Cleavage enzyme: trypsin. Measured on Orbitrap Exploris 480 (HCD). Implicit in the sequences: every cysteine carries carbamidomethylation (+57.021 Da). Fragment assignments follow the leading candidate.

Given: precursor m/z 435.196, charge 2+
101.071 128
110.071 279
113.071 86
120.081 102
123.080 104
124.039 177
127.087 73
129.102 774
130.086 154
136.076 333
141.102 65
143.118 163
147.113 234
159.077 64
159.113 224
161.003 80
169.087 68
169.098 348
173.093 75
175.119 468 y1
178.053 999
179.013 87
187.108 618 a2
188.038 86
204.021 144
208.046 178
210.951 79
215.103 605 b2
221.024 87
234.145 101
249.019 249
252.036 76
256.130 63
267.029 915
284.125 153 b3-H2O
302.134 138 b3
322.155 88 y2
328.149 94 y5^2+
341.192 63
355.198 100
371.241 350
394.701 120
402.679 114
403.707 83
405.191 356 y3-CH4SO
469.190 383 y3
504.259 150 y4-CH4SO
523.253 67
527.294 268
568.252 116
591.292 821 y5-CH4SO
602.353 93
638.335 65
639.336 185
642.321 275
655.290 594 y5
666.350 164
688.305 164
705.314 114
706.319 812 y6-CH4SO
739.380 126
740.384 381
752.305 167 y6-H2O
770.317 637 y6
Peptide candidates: {"VDSVM[Oxidation]M[Oxidation]R": "99%"}
PTMs: oxidation on M5 and oxidation on M6
Neutral mass: 868.377 Da
Stretches of unproven order: none